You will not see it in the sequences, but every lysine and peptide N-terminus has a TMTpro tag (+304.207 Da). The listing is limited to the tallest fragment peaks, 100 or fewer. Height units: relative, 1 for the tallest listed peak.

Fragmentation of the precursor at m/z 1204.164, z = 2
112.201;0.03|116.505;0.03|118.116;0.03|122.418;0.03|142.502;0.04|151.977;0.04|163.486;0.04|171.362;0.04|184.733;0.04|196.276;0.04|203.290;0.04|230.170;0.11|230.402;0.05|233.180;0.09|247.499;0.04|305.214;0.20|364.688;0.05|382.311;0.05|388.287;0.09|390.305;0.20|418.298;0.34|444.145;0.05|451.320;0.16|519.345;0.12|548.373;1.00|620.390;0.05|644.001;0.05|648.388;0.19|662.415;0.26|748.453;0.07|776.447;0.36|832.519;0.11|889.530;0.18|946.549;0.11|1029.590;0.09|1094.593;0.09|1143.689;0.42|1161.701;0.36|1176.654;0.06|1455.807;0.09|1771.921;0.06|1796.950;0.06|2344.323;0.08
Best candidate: ITEQIGM[+15.9949]FSFTGLNPK
Est. probability: 99%
Alternative assignments: none close
PTMs: oxidation on M7
Formula: C97[13C]14H177N21[15N]4O31S
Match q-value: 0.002
From protein: Aspartate aminotransferase, cytoplasmic (Got1, P05201)
Protein positions: 354-369
Organism: Mus musculus
Cleavage: one end was not made by the enzyme
Order taken from the database: M7-T11, G12-L13
Matched peaks: 305.214 tag ion, 390.305 a_1, 418.298 b_1, 451.320 y_1, 519.345 b_2, 548.373 y_2, 620.390 a_3, 648.388 b_3, 662.415 y_3, 748.453 a_4, 776.447 b_4, 832.519 y_5, 889.530 b_5, 946.549 b_6, 1029.590 b_7-CH4SO, 1176.654 b_8-CH4SO

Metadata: The sample material stems from Mus musculus. Sample details: strain: C57BL/6J; genotype: wild type; mixed in run: ages 6, 15, 24 and 30 months. The sample was digested using trypsin. Source instrument: Orbitrap Fusion Lumos.